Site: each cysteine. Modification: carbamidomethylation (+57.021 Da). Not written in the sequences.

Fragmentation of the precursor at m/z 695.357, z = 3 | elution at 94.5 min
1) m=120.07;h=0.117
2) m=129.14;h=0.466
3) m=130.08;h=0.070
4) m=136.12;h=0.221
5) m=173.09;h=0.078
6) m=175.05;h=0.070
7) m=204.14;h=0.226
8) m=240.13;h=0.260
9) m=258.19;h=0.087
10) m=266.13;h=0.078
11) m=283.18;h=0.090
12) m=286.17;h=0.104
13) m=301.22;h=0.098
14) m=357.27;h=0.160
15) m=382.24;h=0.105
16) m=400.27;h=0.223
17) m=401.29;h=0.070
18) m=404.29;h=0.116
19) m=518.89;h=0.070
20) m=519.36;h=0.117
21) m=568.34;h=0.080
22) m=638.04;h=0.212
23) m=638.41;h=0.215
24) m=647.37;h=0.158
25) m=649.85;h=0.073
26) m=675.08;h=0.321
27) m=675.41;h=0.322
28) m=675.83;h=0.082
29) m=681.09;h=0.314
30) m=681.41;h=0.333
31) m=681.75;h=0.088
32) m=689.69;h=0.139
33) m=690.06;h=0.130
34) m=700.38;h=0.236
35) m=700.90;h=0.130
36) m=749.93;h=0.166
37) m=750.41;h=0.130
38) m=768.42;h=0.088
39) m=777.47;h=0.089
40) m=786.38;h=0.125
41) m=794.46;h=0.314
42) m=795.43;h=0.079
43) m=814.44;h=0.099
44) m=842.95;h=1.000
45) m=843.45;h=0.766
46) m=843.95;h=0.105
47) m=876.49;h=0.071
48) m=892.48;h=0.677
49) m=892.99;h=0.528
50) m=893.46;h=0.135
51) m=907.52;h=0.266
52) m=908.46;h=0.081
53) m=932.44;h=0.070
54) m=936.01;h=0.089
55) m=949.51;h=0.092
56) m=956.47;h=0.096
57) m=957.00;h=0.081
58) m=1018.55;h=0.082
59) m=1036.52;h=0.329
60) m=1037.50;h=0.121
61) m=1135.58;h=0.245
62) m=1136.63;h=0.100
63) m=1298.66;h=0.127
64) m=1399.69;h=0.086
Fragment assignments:
204.14 → y2 +GK
404.29 → y4 +AE
519.36 → y5 +D
647.37 → y6 +K
794.46 → y7 +F
907.52 → y8 +L
1036.52 → y9 +E
518.89 → y9^2
1135.58 → y10 +V
1298.66 → y11 +Y
649.85 → y11^2
1399.69 → y12 +T
700.38 → y12^2
749.93 → y13^2 +V
814.44 → y14^2 +E
842.95 → y15^2 +G
892.48 → y16^2 +V
956.47 → y17^2 +K
638.41 → y17^3
173.09 → b1 +[+43.0058]-E
301.22 → b2 +K
400.27 → b3 +V
786.38 → b7
949.51 → b8 +Y
876.49 → b15^2
129.14 → y1-H2O
777.47 → y7-NH3
1018.55 → y9-H2O
283.18 → b2-H2O
382.24 → b3-H2O
768.42 → b7-H2O
568.34 → y10^2 or b5-H2O
689.69 → precursor-H2O^3
120.07 → imm. F
136.12 → imm. Y
401.29 → b3 M+1
795.43 → y7 M+1
908.46 → y8 M+1
1037.50 → y9 M+1
1136.63 → y10 M+1
Sequence: [+43.0058]-EKVGEVTYVELFKDAEGK (confidence 80%)

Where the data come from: Species sampled: Homo sapiens. Cleavage enzyme: trypsin. The instrument in this experiment was Orbitrap Fusion Lumos; ions were fragmented by HCD. Fragment masses are of low resolution, good to about 0.5 m/z.